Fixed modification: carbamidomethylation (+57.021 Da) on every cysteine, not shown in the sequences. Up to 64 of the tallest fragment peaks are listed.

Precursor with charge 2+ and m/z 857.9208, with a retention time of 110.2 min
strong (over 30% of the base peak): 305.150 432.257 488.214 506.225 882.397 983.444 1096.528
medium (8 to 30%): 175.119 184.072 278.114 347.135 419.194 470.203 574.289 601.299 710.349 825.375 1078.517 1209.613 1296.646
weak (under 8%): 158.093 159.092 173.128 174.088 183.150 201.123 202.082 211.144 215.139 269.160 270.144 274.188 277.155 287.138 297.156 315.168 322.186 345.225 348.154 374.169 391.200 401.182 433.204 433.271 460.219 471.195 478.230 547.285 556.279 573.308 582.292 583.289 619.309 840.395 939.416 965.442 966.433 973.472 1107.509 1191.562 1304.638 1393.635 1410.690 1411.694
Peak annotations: 158.093 = y1-NH3; 173.128 = int. SI-CO; 174.088 = int. NS-CO; 175.119 = y1; 184.072 = int. NS-H2O; 201.123 = int. SI; 202.082 = int. NS; 215.139 = int. LT; 274.188 = y2; 277.155 = a2; 278.114 = int. YN; 287.138 = b2-H2O; 297.156 = int. NSI-H2O; 305.150 = b2; 315.168 = int. NSI; 345.225 = y3; 391.200 = a3; 401.182 = b3-H2O; 419.194 = b3; 432.257 = y4; 478.230 = a4; 488.214 = b4-H2O; 506.225 = b4; 547.285 = y5; 601.299 = b5-H2O; 619.309 = b5; 710.349 = y6; 825.375 = y7; 882.397 = y8; 965.442 = y9-H2O; 983.444 = y9; 1078.517 = y10-H2O; 1096.528 = y10; 1209.613 = y11; 1296.646 = y12; 1410.690 = y13; 1411.694 = y13 M+1
Candidate sequences:
1. (+27.99)-LYNSILTGDYDSAVR (confidence 85%)
Modifications: formylation on the N-terminus
Precursor error: +3.5 ppm
Precursor neutral mass: 1713.827 Da

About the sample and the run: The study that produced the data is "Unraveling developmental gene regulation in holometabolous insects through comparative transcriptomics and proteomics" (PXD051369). Organism(s): Bombyx mori. The sample: material: whole animal; time: egg, freshly laid (white); stage: egg. Digested with trypsin. Peptides were fragmented with HCD and the spectra were recorded on Orbitrap Exploris 480.